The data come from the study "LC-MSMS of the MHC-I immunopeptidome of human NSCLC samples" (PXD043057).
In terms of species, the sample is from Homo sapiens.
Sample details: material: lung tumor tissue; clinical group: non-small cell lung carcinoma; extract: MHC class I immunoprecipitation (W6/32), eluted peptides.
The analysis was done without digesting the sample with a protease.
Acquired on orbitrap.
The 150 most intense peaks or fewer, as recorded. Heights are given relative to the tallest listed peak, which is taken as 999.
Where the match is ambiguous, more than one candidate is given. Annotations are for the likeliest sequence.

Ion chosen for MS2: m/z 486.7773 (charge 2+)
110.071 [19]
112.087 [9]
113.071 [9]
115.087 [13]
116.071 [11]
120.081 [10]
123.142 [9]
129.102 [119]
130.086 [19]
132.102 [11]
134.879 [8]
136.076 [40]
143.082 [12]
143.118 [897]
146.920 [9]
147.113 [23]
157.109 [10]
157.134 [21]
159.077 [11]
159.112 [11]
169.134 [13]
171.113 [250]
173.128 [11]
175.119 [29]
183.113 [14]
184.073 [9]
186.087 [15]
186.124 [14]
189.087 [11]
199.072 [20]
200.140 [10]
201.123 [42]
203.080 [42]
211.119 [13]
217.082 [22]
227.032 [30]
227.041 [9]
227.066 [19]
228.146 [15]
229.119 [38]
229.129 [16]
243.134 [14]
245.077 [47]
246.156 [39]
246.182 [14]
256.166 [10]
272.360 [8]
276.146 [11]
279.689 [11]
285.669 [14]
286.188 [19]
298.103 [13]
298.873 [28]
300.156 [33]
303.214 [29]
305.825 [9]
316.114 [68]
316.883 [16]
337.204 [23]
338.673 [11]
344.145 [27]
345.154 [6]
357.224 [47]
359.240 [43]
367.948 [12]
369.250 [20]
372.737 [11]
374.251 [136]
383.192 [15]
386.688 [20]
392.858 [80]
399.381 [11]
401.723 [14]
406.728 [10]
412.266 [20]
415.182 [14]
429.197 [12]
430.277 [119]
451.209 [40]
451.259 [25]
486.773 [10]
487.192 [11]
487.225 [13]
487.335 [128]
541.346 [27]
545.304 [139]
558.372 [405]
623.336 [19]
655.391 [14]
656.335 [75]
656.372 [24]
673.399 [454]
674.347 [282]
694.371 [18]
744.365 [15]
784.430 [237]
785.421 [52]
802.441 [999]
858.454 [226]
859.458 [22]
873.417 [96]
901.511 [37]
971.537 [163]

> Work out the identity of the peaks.
802.441 is y7; 143.118 is a2; 673.399 is y6; 558.372 is y5; 171.113 is b2; 784.430 is y7-H2O; 374.251 is y3; 129.102 is y1-H2O; 316.114 is int EDA; 785.421 is y7-NH3; 357.224 is y3-NH3; 245.077 is int ED; 201.123 is int VE-CO; 229.119 is int VE; 901.511 is y8; 300.156 is b3; 303.214 is y2; 344.145 is int VED; 541.346 is y5-NH3; 451.259 is y8++; 656.372 is y6-NH3; 147.113 is y1; 337.204 is y6++; 217.082 is int ED-CO; 412.266 is int AIAR; 227.066 is int ED-H2O; 286.188 is y2-NH3; 130.086 is y1-NH3; 228.146 is int AR; 415.182 is b4; 401.723 is y7++; 655.391 is y6-H2O; 298.103 is int EDA-H2O; 429.197 is int EDAI; 279.689 is y5++; 256.166 is int AIA; 486.773 is precursor++; 112.087 is R-NH3 immonium

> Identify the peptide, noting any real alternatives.
AVEDAIARK
Certainty: near certain
Alternative assignments: -

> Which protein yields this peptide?
Zinc finger CCCH domain-containing protein 18 (ZC3H18, Q86VM9), residues 937 to 945.

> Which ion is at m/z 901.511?
At m/z 901.511 the ion is y8, which denotes the last 8 residues (VEDAIARK), charge 1+.